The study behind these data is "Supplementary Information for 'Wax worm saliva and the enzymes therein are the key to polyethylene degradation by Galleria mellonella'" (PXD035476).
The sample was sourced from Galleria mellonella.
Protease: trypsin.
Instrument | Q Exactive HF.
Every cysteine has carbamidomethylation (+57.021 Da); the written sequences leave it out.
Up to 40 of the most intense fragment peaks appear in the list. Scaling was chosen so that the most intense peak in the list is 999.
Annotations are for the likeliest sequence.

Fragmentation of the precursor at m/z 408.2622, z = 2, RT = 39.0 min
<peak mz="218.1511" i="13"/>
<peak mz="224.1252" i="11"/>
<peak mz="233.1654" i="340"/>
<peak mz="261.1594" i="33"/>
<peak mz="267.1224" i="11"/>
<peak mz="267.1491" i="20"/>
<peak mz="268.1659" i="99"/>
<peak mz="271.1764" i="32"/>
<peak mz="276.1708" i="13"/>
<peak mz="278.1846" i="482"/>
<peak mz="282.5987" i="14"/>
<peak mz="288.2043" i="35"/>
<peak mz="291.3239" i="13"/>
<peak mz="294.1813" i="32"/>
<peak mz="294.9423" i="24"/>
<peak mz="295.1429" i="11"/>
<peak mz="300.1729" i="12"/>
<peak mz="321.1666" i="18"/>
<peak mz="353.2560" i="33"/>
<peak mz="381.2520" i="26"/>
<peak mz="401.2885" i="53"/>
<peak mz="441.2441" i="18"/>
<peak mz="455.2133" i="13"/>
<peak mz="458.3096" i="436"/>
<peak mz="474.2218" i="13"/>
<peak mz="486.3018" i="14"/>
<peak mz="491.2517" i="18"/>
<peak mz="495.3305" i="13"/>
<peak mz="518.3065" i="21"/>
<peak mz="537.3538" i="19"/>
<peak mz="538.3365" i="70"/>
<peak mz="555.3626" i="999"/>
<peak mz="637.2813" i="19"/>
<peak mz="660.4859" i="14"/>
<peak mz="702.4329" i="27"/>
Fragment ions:
288.2043  y2+ +LR
401.2885  y3+ +L
458.3096  y4+ +G
555.3626  y5+ +P
278.1846  y5++
702.4329  y6+ +F
261.1594  b2+ +LF
271.1764  y2-NH3+
538.3365  y5-NH3+
233.1654  a2+
268.1659  internal PGL
381.2520  internal PGLL
Leading candidate: LFPGLLR - secure
PTMs: none
Backbone bonds with an ion: 5 of 6
Species: Galleria mellonella
Order not fixed by the main ion series: L6-R7